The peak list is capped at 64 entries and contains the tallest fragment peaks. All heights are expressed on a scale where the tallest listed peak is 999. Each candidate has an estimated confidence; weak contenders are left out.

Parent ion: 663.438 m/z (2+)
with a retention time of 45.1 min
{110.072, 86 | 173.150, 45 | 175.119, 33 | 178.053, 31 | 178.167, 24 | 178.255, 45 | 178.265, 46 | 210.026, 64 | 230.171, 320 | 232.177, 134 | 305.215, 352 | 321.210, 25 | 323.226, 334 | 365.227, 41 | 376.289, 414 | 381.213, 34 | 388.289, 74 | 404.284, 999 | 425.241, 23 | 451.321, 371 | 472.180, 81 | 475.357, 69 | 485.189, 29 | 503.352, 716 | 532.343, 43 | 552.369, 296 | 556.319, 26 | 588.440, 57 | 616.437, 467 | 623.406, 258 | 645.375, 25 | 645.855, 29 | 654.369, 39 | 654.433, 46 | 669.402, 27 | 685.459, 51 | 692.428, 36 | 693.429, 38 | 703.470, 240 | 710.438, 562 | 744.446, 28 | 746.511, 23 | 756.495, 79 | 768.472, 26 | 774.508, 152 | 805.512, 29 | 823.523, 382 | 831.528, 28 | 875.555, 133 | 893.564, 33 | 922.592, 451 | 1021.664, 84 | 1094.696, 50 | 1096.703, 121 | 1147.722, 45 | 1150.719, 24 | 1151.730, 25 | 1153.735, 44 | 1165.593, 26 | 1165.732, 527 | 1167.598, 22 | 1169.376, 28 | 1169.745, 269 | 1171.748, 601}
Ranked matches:
1) (+304.21)-VVISATK(+304.21) (99%)
Modifications: a TMTpro tag on the N-terminus and a TMTpro tag on K7
Elemental formula: C48[13C]14H110N10[15N]4O16
Theoretical neutral mass: 1324.8575 Da
Explained intensity: 63%
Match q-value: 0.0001
Protein match: Titin (Ttn, A2ASS6)
Position in protein: 524-530
Organism: Mus musculus
Order not fixed by the main ion series: none
Peak identities: 305.215: whole tag, 376.289: a1, 404.284: b1, 451.321: y1, 475.357: a2, 503.352: b2, 552.369: y2, 588.440: a3, 616.437: b3, 623.406: y3, 654.433: parent-18(2+), 685.459: b4-18, 692.428: y4-18, 703.470: b4, 710.438: y4, 746.511: a5, 756.495: b5-18, 774.508: b5, 805.512: y5-18, 823.523: y5, 875.555: b6, 922.592: y6

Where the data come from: Sample: Mus musculus. Conditions of this sample: material: heart. For digestion, trypsin was used. Spectra from Orbitrap Fusion Lumos, fragmentation method HCD.